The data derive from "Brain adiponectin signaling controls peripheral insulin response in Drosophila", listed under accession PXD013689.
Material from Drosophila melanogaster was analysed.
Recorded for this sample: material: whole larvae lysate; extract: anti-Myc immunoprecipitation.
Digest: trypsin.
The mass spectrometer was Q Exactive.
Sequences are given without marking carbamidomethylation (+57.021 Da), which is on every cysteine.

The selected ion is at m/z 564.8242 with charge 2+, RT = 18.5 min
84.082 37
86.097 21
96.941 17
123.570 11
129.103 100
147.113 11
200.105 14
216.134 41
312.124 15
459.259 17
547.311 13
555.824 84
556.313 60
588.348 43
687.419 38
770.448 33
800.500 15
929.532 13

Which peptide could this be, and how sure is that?
QAEIVAQNKK, confident, 99%

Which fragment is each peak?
{"129.103": "y1-18", "555.824": "precursor-18(2+)", "556.313": "precursor-17(2+)", "588.348": "y5", "687.419": "y6", "84.082": "imm. K-17", "86.097": "imm. L/I", "800.500": "y7", "312.124": "b3-17", "200.105": "b2", "929.532": "y8", "147.113": "y1"}

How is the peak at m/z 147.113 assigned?
mz=147.113; ion=y1; description=the last residue (K), charge 1+